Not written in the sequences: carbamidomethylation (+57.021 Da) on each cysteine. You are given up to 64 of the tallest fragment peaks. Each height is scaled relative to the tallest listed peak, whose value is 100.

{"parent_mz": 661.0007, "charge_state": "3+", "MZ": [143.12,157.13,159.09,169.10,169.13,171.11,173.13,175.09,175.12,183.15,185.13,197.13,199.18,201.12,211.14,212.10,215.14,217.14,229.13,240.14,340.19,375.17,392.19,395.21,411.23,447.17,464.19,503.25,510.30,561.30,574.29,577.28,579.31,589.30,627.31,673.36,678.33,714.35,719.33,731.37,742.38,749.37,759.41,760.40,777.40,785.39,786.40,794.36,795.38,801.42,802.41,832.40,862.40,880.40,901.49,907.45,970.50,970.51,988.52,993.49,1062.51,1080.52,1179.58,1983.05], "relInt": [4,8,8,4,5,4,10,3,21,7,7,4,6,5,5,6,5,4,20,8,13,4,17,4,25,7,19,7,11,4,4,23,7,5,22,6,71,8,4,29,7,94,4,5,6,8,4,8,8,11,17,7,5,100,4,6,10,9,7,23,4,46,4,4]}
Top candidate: GK(carb)YPLEAVSIMATICER, 55%; or (carb)-GKYPLEAVSIMATICER, 30%
Same sequence; the site is what is uncertain.
Assignments for the leading candidate:
- int. AV-CO, 143.12
- int. AV, 171.11
- int. SI-CO, 173.13
- y1, 175.12
- int. PL-CO, 183.15
- int. TI-H2O, 197.13
- int. SI, 201.12
- int. PL, 211.14
- b2-NH3, 212.10
- int. TI, 215.14
- b2, 229.13
- int. PLE, 340.19
- b3-NH3, 375.17
- b3, 392.19
- int. PLEA, 411.23
- y3-NH3, 447.17
- y3, 464.19
- int. YPLE, 503.25
- y4, 577.28
- y5, 678.33
- b6-NH3, 714.35
- b6, 731.37
- y6, 749.37
- b14^2, 759.41
- b7-NH3, 785.39
- y14-H2O^2, 786.40
- b7, 802.41
- y7, 880.40
- b8, 901.49
- b9-H2O, 970.50
- b9, 988.52
- y8, 993.49
- y9-H2O, 1062.51
- y9, 1080.52
- y10, 1179.58

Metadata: The biological material was derived from Enterobacter cloacae. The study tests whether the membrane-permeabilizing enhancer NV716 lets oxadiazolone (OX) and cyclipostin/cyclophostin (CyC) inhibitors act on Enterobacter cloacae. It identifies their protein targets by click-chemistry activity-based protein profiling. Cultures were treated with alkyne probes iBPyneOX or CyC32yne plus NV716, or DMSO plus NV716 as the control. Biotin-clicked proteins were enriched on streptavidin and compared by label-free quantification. Conditions of this sample: strain: ATCC 23355; material: cell lysate; extract: streptavidin enrichment of click-labelled proteins. The peptides come from proteins digested with trypsin. These spectra were measured on Q Exactive Plus. Processing: isotope clusters collapsed and converted to charge 1; other peaks left as measured.